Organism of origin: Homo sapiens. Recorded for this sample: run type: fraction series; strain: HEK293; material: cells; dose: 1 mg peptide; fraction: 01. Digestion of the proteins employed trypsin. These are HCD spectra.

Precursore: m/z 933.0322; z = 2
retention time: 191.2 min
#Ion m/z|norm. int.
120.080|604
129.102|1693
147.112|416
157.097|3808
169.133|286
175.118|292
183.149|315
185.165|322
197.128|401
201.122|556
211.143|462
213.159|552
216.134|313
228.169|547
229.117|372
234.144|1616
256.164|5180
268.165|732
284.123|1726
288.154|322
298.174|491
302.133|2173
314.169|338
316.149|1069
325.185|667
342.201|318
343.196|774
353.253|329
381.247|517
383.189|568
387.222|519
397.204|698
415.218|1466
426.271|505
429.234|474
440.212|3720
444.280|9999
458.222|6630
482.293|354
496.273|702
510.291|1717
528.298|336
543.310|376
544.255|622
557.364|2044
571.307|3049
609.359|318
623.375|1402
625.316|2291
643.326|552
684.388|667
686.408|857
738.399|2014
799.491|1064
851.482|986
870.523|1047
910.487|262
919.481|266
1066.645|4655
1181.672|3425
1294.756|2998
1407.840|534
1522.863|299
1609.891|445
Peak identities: y1 +K = 147.112, y2 +S = 234.144, y4 +PL = 444.280, y5 +I = 557.364, y6 +E = 686.408, y7 +L = 799.491, y8 +A = 870.523, y10 +PV = 1066.645, y11 +D = 1181.672, y12 +I = 1294.756, y13 +I = 1407.840, y14 +D = 1522.863, y15 +S = 1609.891, b1 +(carb)-L = 157.097, b2 +V = 256.164, b3 +S = 343.196, b4 +D = 458.222, b5 +I = 571.307, b6 +I = 684.388, y2-H2O = 216.134, y4-H2O = 426.271, b3-H2O = 325.185, b4-H2O = 440.212, a1 = 129.102, a2 = 228.169, a5 = 543.310, int. PV-CO = 169.133, int. IP-CO = 183.149, int. PV = 197.128, int. LS = 201.122, int. IP = 211.143, int. DI = 229.117, int. PVA = 268.165, int. VSD-H2O = 284.123, int. PLS = 298.174, int. VSD = 302.133, int. ALE = 314.169, int. SDI = 316.149, int. DII = 342.201, int. PVAL = 381.247, int. DPVA = 383.189, int. VSDI = 415.218, int. SDII = 429.234, int. PVALE = 510.291, int. PVALEI = 623.375
ID: (carb)-LVSDIIDPVALEIPLSK
Confidence in the match: 99%
Precursor mass error: -3.2 ppm
Matched intensity: 85%
Cleavages seen: 14 of 16
Organism: Homo sapiens
Measured neutral mass: 1864.050 Da